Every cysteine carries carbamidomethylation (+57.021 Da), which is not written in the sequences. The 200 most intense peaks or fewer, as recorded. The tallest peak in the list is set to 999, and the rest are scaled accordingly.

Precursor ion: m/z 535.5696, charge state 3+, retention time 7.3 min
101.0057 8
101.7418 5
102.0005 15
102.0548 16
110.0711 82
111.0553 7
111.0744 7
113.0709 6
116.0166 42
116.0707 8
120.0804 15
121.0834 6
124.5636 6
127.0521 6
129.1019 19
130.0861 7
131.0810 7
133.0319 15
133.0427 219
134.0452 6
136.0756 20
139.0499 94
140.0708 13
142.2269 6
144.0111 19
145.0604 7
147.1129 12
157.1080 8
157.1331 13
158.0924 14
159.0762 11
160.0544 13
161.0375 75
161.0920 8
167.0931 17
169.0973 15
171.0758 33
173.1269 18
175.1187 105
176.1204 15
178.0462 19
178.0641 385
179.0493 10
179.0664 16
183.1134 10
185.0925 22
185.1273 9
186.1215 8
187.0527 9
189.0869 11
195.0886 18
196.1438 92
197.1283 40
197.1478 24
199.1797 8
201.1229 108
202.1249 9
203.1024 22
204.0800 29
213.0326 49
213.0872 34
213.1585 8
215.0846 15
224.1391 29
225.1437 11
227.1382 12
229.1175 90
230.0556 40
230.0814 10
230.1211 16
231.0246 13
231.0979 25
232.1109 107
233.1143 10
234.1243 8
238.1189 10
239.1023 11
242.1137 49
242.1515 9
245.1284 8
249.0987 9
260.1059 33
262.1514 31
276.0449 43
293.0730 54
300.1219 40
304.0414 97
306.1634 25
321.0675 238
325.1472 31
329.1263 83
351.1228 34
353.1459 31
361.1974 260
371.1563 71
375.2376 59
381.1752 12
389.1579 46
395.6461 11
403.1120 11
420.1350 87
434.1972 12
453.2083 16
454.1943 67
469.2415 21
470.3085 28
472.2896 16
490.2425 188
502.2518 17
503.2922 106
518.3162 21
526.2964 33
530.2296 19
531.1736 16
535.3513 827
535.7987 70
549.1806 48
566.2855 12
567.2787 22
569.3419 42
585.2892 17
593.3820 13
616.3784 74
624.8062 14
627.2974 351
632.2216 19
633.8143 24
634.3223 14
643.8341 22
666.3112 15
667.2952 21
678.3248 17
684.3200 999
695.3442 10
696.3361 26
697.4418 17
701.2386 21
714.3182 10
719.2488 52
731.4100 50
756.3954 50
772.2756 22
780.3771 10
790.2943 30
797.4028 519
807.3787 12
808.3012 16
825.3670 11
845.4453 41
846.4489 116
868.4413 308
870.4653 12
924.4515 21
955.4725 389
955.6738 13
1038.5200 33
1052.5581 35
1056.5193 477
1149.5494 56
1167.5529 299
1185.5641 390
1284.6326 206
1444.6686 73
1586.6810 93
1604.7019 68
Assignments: 175.1187: y1, 361.1974: y2, 490.2425: y3, 627.2974: y4, 684.3200: y5, 797.4028: y6, 868.4413: y7, 955.4725: y8, 1056.5193: y9, 1185.5641: y10, 1284.6326: y11, 1444.6686: y12, 321.0675: b2, 420.1350: b3, 549.1806: b4, 808.3012: b7, 157.1080: y1-H2O, 158.0924: y1-NH3, 666.3112: y5-H2O, 667.2952: y5-NH3, 780.3771: y6-NH3, 1167.5529: y10-H2O, 633.8143: y11-H2O^2, 714.3182: y12-NH3^2, 531.1736: b4-H2O, 632.2216: b5-H2O, 719.2488: b6-H2O, 133.0427: a1, 293.0730: a2, 1604.7019: p, 131.0810: int. SA-CO, 157.1331: int. AL-CO, 159.0762: int. SA, 161.0920: int. TS-CO, 167.0931: int. GH-CO, 171.0758: int. TS-H2O, 185.1273: int. AL, 189.0869: int. TS, 195.0886: int. GH, 201.1229: int. VE-CO, 203.1024: int. ET-CO, 213.0872: int. ET-H2O, 229.1175: int. VE, 231.0979: int. ET, 232.1109: int. CV-CO, 242.1515: int. ALG, 260.1059: int. CV, 102.0548: immonium E, 110.0711: immonium H, 111.0744: immonium H isotope, 134.0452: a1 isotope, 176.1204: y1 isotope, 202.1249: int. VE-CO isotope, 230.1211: int. VE isotope, 233.1143: int. CV-CO isotope
Ranked matches: {"CCVETSALGHEWR": "99%"}
Modified residues: only the fixed ones
Chemical formula: C66H101N21O22S2
Error: -0.1 ppm
Matched intensity: 60%
Backbone bonds with an ion: 12 of 12

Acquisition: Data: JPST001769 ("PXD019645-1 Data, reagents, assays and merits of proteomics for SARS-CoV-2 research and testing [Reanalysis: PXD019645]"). Digestion: trypsin. Spectra were acquired on Orbitrap Fusion Lumos.